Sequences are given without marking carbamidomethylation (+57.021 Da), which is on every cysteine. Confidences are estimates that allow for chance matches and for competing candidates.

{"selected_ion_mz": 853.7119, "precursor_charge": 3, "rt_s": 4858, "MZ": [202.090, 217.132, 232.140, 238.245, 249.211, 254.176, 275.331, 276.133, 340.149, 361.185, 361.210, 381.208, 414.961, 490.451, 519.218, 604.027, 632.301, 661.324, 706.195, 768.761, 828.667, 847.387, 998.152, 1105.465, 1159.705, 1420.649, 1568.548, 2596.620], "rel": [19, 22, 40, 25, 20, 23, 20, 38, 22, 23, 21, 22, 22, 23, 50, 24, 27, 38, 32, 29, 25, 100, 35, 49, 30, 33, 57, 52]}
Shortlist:
- (ac)-SFQNLQTYDPFAEEGESNVEGR, very likely, 90%
Mods: acetylation on the N-terminus | Chemical formula: C110H159N29O42 | Calculated monoisotopic mass: 2558.1197 Da | Explained intensity: 35% | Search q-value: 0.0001 | Organism: Schistosoma mansoni | Precursor neutral mass: 2558.114 Da
Interpreted peaks:
232.140,y2
361.185,y3
519.218,b4
632.301,b5
661.324,y6
847.387,y8
1105.465,y10

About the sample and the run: organism=Schistosoma mansoni. Conditions of this sample: material: esophageal fragment of adult worm; time: adult, 45 days after mouse infection. Digestion of the proteins employed trypsin. The experiment used Q Exactive HF as its mass spectrometer.